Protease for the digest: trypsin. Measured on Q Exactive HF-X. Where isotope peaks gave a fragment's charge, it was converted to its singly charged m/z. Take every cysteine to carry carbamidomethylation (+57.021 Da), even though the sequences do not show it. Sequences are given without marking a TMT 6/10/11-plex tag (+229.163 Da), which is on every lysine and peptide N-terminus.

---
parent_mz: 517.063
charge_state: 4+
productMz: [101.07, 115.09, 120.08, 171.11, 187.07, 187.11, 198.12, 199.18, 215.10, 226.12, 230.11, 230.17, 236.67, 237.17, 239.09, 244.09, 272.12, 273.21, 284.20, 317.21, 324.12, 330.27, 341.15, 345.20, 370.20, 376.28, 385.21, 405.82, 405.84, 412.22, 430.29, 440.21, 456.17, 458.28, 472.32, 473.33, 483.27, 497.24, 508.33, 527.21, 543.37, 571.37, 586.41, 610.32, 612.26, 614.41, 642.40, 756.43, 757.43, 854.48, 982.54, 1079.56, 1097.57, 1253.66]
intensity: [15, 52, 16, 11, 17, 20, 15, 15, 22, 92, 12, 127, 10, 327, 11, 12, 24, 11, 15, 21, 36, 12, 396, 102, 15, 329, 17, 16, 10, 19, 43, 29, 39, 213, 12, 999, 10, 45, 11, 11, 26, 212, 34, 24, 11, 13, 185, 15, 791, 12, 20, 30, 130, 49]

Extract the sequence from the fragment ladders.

Charge 4+ and m/z 517.063 put the neutral mass of the precursor at 2064.223 Da.

In the y series, reading runs from the C-terminus and begins at water plus a proton (19.018):
y1 376.28: +357.26 = K(+229.16)
y2 473.33: +97.05 = P
y3 586.41: +113.08 = L/I
Intact peptide (MH+) less the final y ion: 1478.82 = a gap that this step does not resolve

b series, N-terminal end first, starting from the mass of a proton (1.007):
b1 345.20: +344.19 = D with the terminal +229.16
b2 458.28: +113.08 = L/I
b3 571.37: +113.09 = L/I
b4 642.40: +71.03 = A
b5 757.43: +115.03 = D
b6 854.48: +97.05 = P
b7 982.54: +128.06 = Q
b8 1097.57: +115.03 = D
b(n) 1253.66: +156.09 = a gap, perhaps R, or G + V

Across the two ladders, b 1253.66 to the complement of y 586.41: 226.17 = possibly L/I + L/I

So far the sequence reads DLLADPQD<156.09><226.17>LPK, with masses in place of the unread parts. Mass does not tell L from I, so L stands for either.

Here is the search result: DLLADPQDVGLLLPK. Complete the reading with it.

- VG: calculated 156.090, observed 156.09
- LL: calculated 226.168, observed 226.17
The whole peptide comes to 2064.224 Da, against 2064.223 measured.

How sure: 99%
Fragment ions:
101.07	imm(Q)
171.11	GL internal
187.07	AD internal
187.11	DV-CO internal
198.12	PQ-CO internal
215.10	DV internal
226.12	PQ internal
230.17	whole tag
237.17	y2^2+
244.09	QD internal
272.12	DVG internal
284.20	GLL internal
317.21	a1
341.15	DPQ internal
345.20	b1
376.28	y1
385.21	DVGL internal
430.29	a2
440.21	PQDV internal
456.17	DPQD internal
458.28	b2
473.33	y2
497.24	PQDVG internal
543.37	a3
571.37	b3
586.41	y3
610.32	PQDVGL internal
614.41	a4
642.40	b4
757.43	b5
854.48	b6
982.54	b7
1079.56	b8-H2O
1097.57	b8
1253.66	b10